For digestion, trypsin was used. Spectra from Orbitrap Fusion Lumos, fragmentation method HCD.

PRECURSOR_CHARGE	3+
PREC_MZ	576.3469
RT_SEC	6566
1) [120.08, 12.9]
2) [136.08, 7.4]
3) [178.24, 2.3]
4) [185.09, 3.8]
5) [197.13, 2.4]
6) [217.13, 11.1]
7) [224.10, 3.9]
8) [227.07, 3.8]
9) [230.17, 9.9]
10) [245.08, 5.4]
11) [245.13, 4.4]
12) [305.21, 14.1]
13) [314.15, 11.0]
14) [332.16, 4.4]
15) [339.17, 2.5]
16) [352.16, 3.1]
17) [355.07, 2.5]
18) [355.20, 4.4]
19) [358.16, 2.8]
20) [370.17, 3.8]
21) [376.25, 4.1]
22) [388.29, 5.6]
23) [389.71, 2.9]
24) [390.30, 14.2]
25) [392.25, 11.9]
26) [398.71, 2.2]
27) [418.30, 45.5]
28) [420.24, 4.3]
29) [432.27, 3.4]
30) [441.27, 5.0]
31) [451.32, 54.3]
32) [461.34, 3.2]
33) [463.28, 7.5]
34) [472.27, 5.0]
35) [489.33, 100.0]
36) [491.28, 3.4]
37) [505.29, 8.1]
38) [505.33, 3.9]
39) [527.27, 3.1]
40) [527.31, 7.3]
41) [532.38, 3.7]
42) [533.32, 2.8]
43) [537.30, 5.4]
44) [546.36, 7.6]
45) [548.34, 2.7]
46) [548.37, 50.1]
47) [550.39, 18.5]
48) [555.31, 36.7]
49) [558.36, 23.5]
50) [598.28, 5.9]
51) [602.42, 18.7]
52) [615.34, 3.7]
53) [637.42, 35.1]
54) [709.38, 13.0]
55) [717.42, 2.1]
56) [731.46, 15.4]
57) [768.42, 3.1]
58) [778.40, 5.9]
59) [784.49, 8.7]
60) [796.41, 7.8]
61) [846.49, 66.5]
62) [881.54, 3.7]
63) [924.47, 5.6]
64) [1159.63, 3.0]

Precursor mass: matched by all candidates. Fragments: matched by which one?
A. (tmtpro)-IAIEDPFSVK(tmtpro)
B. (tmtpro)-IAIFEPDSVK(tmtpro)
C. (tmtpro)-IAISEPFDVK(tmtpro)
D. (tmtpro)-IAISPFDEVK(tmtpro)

(tmtpro)-IAIEDPFSVK(tmtpro), listed as A.

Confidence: 0.99
Explained peaks:
imm. F: 120.08
int(PF-CO): 217.13
int(ED-H2O): 227.07
int(ED): 245.08
int(PF): 245.13
cleaved tag: 305.21
int(PFS-H2O): 314.15
int(PFS): 332.16
int(IED): 358.16
a1: 390.30
b1: 418.30
y5-H2O++: 432.27
y5++: 441.27
y1: 451.32
a2: 461.34
b2: 489.33
y2-H2O: 532.38
y2: 550.39
b3: 602.42
y3: 637.42
b4: 731.46
y4: 784.49
b5: 846.49
y5: 881.54
b8-H2O: 1159.63